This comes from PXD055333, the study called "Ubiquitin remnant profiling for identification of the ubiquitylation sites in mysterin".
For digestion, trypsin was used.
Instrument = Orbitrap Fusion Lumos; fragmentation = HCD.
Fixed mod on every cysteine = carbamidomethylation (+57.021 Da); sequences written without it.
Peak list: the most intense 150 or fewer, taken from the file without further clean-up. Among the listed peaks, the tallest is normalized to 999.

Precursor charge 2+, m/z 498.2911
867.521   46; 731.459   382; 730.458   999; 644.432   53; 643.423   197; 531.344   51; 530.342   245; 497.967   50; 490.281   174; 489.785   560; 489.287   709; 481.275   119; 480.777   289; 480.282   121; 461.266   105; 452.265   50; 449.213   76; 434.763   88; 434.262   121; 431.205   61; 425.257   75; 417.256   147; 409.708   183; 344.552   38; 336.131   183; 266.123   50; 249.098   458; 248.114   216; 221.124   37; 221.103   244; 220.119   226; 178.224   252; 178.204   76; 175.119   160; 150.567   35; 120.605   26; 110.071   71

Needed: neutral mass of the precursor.
994.568 Da, where the mass equals 2 times (m/z − 1.00728).

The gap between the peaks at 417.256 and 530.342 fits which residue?
It works out to 113.086, which fits leucine or isoleucine (L/I) (residue mass 113.084).

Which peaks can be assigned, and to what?
y1+ +R (175.12), y2+ +K[GG] (417.26), y3+ +L (530.34), y4+ +L (643.42), y5+ +S (730.46), y6+ +H (867.52), y6++ (434.26), b2+ +QH (266.12), y6-H2O++ (425.26), b2-H2O+ (248.11), b2-NH3+ (249.10), b3-NH3+ (336.13), b4-NH3+ (449.21), prec-H2O++ (489.29), imm H (110.07), y6++ 13C (434.76), prec-H2O++ 13C (489.79), y3+ 13C (531.34), y4+ 13C (644.43), y5+ 13C (731.46)

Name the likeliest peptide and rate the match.
QHSLLK[GG]R (prob. 0.99)

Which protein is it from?
Small ribosomal subunit protein uS19 (RPS15, P62841), residues 53 to 59.

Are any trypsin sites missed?
Zero.

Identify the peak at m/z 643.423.
The annotation at m/z 643.423 is y4+, which stands for the last 4 residues (LLKR), charge 1+.